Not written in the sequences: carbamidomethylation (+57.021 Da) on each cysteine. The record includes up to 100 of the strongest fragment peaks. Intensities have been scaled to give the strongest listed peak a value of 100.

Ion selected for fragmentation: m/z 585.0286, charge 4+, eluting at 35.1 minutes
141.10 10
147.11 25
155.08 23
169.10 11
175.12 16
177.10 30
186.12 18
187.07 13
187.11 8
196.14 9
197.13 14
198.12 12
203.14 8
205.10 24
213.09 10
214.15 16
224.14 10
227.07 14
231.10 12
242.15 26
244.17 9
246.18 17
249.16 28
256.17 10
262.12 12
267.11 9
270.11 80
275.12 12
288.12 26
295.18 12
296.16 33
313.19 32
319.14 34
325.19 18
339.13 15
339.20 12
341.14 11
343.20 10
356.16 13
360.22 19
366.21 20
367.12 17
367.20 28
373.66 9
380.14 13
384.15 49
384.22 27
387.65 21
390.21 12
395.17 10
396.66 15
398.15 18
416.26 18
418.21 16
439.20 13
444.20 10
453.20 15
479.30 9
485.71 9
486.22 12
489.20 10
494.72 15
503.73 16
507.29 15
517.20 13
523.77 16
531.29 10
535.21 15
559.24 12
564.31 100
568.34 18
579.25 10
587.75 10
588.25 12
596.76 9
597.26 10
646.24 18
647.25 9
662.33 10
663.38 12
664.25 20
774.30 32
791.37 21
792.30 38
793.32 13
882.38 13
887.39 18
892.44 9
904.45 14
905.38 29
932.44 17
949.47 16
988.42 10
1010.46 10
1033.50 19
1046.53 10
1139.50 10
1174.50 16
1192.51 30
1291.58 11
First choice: EMHHEQLTEGVPGDNVGFNVK
Probability: 99%
Not ruled out: n/a
Modified residues: none
Monoisotopic mass: 2336.0855 Da
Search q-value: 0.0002
From protein: Elongation factor 1-alpha (A0A6B9ESN0)
Neutral mass: 2336.085 Da
Cleavage: one end was not made by the enzyme
Residues whose order the peaks leave open: E1-H3, E9-G10, D14-N15
Annotation: 564.31 -> y5, 270.11 -> PGD internal, 384.15 -> PGDN internal, 792.30 -> b6, 319.14 -> GFN internal, 774.30 -> b6-H2O, 1192.51 -> b10, 905.38 -> b7, 288.12 -> TEG internal, 147.11 -> y1, 387.65 -> b6-H2O 2+, 664.25 -> b5, 360.22 -> y3, 646.24 -> b5-H2O, 887.39 -> b16 2+, 398.15 -> b3, 932.44 -> y9-NH3, 246.18 -> y2, 418.21 -> NVGF internal, 949.47 -> y9, 503.73 -> b8 2+, 1174.50 -> b10-H2O, 523.77 -> y10 2+, 453.20 -> b7 2+, 507.29 -> y4, 535.21 -> b4, 396.66 -> b6 2+, 494.72 -> b8-H2O 2+, 517.20 -> b4-H2O, 380.14 -> b3-H2O, 663.38 -> y6, 588.25 -> b10-NH3 2+, 559.24 -> b9-H2O 2+, 1291.58 -> b11, 343.20 -> y3-NH3, 587.75 -> b10-H2O 2+, 597.26 -> b10 2+ M+1, 444.20 -> b7-H2O 2+, 1046.53 -> y10, 395.17 -> HEQ internal, 988.42 -> b8-H2O, 596.76 -> b10 2+, 892.44 -> y8

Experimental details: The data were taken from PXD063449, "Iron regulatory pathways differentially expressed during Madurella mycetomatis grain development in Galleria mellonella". The sample was obtained from Madurella mycetomatis. Experimental condition: strain: MM55; material: mycelia; treatment: iron limitation; time: 7 days; medium: iron-deplete yeast nitrogen base with glucose and glutamine, pH 6.5; extract: SDS lysate, FASP tryptic digest. Protease used: trypsin. The measurements used Q Exactive as the mass spectrometer and HCD for fragmentation.